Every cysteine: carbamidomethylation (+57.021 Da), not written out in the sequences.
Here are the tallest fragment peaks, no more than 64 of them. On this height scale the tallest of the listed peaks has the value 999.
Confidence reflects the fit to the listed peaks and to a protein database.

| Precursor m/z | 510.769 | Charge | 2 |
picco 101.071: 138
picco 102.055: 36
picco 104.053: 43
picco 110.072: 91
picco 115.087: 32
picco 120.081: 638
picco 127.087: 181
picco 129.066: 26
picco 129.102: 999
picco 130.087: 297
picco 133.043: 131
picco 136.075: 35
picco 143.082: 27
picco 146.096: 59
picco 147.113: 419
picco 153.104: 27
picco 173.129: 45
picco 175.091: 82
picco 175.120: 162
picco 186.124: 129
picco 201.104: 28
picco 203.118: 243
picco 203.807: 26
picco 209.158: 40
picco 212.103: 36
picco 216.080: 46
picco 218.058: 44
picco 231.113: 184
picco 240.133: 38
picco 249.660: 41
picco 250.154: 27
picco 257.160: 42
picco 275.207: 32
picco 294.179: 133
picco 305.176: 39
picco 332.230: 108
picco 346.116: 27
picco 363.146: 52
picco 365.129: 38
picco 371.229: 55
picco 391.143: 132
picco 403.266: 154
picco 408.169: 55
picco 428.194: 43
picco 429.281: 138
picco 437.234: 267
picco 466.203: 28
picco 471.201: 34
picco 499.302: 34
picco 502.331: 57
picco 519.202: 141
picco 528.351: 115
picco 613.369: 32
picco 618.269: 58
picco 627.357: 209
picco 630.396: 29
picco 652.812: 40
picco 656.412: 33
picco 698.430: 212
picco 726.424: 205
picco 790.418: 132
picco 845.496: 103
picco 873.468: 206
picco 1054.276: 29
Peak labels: none made
Candidate: no confident match
Observed mass: 1019.523 Da

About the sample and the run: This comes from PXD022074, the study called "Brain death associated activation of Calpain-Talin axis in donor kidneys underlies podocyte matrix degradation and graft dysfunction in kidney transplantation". The sample was prepared from Homo sapiens. Proteolysis: trypsin. The mass spectrometer was Q Exactive HF.